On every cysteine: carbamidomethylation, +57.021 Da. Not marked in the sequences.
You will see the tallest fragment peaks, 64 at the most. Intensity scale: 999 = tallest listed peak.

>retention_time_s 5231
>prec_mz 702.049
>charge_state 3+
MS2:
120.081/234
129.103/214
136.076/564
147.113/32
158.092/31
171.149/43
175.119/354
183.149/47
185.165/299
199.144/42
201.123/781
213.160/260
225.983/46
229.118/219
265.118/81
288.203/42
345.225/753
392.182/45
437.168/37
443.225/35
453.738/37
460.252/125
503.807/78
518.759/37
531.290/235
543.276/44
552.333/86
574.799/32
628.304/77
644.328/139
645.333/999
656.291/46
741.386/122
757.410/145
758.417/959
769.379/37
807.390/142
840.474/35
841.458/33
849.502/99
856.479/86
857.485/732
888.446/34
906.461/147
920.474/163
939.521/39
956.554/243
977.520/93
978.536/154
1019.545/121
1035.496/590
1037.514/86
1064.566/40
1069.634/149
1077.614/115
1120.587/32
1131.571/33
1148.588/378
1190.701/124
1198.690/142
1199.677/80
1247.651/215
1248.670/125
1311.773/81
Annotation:
175.12  y1
288.20  y2
345.23  y3
460.25  y4
531.29  y5
645.33  y6
758.42  y7
857.49  y8
956.55  y9
1069.63  y10
1198.69  y11
1311.77  y12
229.12  b2
392.18  b3
906.46  b8
453.74  b8²⁺
1035.50  b9
1148.59  b10
574.80  b10²⁺
1247.65  b11
158.09  y1-NH3
443.23  y4-NH3
628.30  y6-NH3
741.39  y7-NH3
939.52  y9-NH3
888.45  b8-H2O
201.12  a2
1120.59  a10
171.15  internal-VV-CO
185.17  internal-IV-CO
199.14  internal-VV
213.16  internal-IV
265.12  internal-YT
437.17  internal-YTGD
136.08  immonium Y
First choice: DIYTGDKLEIVVLNADGIR
Certainty: high
Elemental formula: C93H154N24O31; Theoretical neutral mass: 2103.1212 Da; Cleavages seen: 14 of 18; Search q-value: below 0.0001; Protein match: Proteasome subunit beta (LOC101266585, K4BB06); Position in protein: 196-214; Species: Solanum lycopersicum; Neutral mass: 2103.125 Da; Residues whose order the peaks leave open: D1-I2, T4-K7

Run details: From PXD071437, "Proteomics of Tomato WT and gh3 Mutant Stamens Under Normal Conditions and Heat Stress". Species: Solanum lycopersicum. Conditions of this sample: strain: Micro-Tom; material: stamens from 10 mm floral buds. Proteolysis: trypsin. Instrument of acquisition: Q Exactive.